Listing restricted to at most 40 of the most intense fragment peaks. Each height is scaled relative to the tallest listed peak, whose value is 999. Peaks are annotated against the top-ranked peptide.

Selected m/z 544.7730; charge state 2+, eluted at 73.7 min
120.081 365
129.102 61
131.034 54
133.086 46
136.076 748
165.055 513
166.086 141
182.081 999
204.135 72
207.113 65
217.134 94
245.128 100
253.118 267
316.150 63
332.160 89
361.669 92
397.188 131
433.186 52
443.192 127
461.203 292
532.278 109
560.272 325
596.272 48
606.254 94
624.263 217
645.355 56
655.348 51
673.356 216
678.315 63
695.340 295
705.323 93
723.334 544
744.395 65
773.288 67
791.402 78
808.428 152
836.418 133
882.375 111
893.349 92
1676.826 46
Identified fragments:
120.081,imm(F)
136.076,imm(Y)
182.081,y1
217.134,PF-CO internal
245.128,PF internal
253.118,y2
316.150,SEV internal
332.160,PFS internal
461.203,PFSE internal
560.272,PFSEV internal
596.272,a5
606.254,b5-H2O
624.263,b5
673.356,PFSEVL internal
695.340,a6
705.323,b6-H2O
723.334,b6
808.428,a7
836.418,b7
Top hit: YPFSEVLAY (secure, 99%)
Modified residues: none
Intensity explained: 71%
Bonds covered: 4 of 8
Source protein: Protein TEX261 (TEX261, Q6UWH6)
Location: 120-128
Order not shown by the fragments: Y1-E5

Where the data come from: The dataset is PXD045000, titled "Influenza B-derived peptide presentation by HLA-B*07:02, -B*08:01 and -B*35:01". Taxonomy: Homo sapiens. Cryomilled cell lysis, HLA-I immunoaffinity purification with W6/32, acid elution, RP-HPLC fractionation pooled into 9 pools, iRT peptides spiked; DDA LC-MS/MS on Q Exactive Plus. Sample details: strain: C1R.B*35:01; material: B-lymphoblastoid cells; genotype: transfected with HLA-B*35:01; treatment: uninfected; extract: HLA class I peptides immunopurified with W6/32 antibody; fraction: pool 2. No protease was added before measurement.